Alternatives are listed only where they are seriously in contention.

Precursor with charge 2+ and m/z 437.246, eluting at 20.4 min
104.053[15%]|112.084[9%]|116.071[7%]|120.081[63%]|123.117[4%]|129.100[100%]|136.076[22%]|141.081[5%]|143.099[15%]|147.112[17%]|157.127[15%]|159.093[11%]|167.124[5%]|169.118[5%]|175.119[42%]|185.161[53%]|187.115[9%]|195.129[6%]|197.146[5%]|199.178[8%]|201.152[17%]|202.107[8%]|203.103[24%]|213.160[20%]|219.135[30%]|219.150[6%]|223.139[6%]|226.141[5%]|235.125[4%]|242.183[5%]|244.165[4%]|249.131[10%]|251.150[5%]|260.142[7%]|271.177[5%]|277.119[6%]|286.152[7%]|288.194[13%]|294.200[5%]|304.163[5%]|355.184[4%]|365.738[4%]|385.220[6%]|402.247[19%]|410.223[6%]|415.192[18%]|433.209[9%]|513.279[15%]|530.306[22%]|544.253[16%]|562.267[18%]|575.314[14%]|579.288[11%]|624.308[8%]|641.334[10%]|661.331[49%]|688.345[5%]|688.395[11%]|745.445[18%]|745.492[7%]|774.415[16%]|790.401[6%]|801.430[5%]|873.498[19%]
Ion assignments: y1 175.12 | y2 304.16 | y3 415.19 | y4 562.27 | y5 661.33 | y6 774.42 | b2 213.16 | y2-H2O 286.15 | y4-H2O 544.25 | F immonium 120.08
Best hit: VLVFQ[Ammonia-loss]ER
Confidence: 0.75
Neutral mass: 872.477 Da

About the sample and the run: The peptides come from proteins digested with trypsin.